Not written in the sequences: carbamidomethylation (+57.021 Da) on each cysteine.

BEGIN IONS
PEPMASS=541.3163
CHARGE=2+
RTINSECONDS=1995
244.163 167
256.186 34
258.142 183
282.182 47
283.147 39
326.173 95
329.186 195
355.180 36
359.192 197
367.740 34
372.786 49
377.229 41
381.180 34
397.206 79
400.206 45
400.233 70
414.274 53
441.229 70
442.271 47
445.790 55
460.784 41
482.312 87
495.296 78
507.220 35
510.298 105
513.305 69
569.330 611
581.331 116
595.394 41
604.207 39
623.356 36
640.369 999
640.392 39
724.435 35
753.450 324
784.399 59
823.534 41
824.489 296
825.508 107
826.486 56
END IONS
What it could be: {"SGIAIAPIDPK": "99%"}
Modifications: none | Calculated mass: 1080.6179 Da | Precursor mass error: +0.1 ppm | Matched intensity: 74% | Bonds covered: 6 of 10 | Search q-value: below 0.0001 | From protein: Transcriptional regulator, GntR family (BruAb1_1775, Q57B92) | Location: 88-98 | Protein's organism: Brucella abortus | Residues whose order the peaks leave open: S1-I3, P7-I8, P10-K11
Peak labels: 244.16 = y2 | 258.14 = b3 | 282.18 = int. IAP | 326.17 = int. PID | 329.19 = b4 | 359.19 = y3 | 377.23 = y7^2 | 397.21 = int. APID | 414.27 = a5 | 442.27 = b5 | 460.78 = y9-NH3^2 | 495.30 = b6-H2O | 513.31 = b6 | 569.33 = y5 | 640.37 = y6 | 753.45 = y7 | 824.49 = y8

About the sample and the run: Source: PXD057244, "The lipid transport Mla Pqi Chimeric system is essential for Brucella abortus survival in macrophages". The sample comes from Brucella abortus. Enzymatic digestion was performed using trypsin. Instrument used: timsTOF Pro.